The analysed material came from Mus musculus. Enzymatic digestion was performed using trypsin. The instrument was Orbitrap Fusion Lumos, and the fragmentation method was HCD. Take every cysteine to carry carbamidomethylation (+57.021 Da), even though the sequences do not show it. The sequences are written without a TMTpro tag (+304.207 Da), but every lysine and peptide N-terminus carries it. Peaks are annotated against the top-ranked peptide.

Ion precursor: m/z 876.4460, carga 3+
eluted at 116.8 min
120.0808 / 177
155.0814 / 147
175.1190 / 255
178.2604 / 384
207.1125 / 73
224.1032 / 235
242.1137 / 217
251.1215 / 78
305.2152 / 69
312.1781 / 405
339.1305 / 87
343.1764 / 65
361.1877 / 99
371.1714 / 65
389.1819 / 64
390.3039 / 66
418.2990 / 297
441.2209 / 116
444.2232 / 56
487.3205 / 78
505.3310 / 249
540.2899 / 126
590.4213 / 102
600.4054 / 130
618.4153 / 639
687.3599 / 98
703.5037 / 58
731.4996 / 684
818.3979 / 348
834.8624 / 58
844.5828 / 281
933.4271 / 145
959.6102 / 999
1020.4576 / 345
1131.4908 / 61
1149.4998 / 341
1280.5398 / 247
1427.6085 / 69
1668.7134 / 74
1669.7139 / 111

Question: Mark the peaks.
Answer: imm(F) (120.08) | PG internal (155.08) | y1 (175.12) | PGS-H2O internal (224.10) | PGS internal (242.11) | intact tag (305.22) | y2 (312.18) | PGSF internal (389.18) | a1 (390.30) | b1 (418.30) | y3 (441.22) | b2-H2O (487.32) | b2 (505.33) | y4 (540.29) | a3 (590.42) | b3-H2O (600.41) | b3 (618.42) | y5 (687.36) | a4 (703.50) | b4 (731.50) | y6 (818.40) | y14 2+ (834.86) | b5 (844.58) | y7 (933.43) | b6 (959.61) | y8 (1020.46) | y9-H2O (1131.49) | y9 (1149.50) | y10 (1280.54) | y11 (1427.61) | y14 (1668.71) | y14 isotope (1669.71)

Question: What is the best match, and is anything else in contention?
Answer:
  ISLLLDPGSFMESDMFVEHR - confident, 99%

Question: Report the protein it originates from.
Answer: Propionyl-CoA carboxylase beta chain, mitochondrial (Pccb, Q99MN9), residues 72 to 91.

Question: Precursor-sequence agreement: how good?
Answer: Calculated m/z: 876.4438; error: +2.5 ppm.

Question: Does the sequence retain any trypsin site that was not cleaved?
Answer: It has none.